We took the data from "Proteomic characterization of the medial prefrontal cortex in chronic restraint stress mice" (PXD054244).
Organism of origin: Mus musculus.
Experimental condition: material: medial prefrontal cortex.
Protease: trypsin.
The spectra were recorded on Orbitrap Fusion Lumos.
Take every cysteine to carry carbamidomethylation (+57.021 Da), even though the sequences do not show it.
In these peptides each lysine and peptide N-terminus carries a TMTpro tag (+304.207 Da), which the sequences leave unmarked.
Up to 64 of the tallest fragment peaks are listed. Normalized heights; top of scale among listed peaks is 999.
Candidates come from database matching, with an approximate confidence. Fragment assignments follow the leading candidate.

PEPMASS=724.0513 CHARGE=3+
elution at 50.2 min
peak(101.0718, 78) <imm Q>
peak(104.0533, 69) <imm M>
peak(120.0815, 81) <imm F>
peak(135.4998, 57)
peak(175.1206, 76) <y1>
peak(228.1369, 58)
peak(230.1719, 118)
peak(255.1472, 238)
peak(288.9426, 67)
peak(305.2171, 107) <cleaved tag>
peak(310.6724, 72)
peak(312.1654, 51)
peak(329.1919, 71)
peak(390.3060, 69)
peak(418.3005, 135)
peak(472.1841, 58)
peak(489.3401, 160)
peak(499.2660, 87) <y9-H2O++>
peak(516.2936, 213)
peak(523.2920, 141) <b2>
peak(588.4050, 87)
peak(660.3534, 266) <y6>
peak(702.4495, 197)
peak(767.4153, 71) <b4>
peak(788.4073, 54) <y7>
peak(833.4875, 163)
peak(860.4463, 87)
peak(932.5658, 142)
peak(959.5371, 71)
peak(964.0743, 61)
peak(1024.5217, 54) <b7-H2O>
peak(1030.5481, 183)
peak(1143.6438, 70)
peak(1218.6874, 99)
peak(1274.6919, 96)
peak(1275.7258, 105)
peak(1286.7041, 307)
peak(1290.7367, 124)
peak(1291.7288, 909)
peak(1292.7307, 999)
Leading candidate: MSPFSSTLNLQPSFPGR
ID confidence: 0.90
Modified residues: only the fixed ones | Calculated mass: 2169.1213 Da | Error: +5.0 ppm | Intensity explained: 18% | Cleavages seen: 5 of 16 | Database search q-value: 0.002 | Organism: Mus musculus | Neutral mass: 2169.132 Da | Order not fixed by the main ion series: M1-S2, P3-F4, S5-L10, P12-G16